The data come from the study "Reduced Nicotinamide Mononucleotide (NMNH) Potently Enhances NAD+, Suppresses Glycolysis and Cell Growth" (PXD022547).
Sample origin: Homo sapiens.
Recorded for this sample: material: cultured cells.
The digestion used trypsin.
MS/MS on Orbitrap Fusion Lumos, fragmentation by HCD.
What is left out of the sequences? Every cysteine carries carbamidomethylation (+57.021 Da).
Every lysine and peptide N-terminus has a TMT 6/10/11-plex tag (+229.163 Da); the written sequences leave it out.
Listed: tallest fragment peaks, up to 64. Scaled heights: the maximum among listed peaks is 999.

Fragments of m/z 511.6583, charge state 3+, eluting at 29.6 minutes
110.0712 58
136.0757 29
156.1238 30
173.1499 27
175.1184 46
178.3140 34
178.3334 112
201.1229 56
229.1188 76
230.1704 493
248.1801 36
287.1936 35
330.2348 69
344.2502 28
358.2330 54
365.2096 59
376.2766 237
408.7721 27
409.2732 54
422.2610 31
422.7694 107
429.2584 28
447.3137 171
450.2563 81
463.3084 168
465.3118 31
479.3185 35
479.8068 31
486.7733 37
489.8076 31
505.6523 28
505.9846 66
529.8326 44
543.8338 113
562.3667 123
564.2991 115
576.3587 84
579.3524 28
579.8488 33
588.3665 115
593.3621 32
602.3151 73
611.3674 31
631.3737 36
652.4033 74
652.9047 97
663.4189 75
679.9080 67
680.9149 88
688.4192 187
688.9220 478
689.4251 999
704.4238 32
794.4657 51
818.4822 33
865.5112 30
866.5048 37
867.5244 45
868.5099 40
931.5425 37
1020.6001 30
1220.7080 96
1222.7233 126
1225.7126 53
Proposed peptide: QKELEAK, probability 0.98
Modifications: only the fixed ones; Chemical formula: C60[13C]12H124N13[15N]3O19; Precursor error: -0.8 ppm; Matched intensity: 26%; Cleavages seen: 6 of 6; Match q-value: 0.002; Protein match: Kinesin-like protein KIF22 (KIF22, Q14807); Residues: 489-495; Species: Homo sapiens; Precursor neutral mass: 1531.953 Da
Fragment matches: 230.1704: intact tag, 330.2348: a1, 358.2330: b1, 376.2766: y1, 422.7694: b3^2, 447.3137: y2, 479.3185: b4^2, 505.6523: prec-H2O^3, 505.9846: prec-NH3^3, 543.8338: b5^2, 576.3587: y3, 579.3524: b6^2, 579.8488: b6^2+i, 818.4822: y5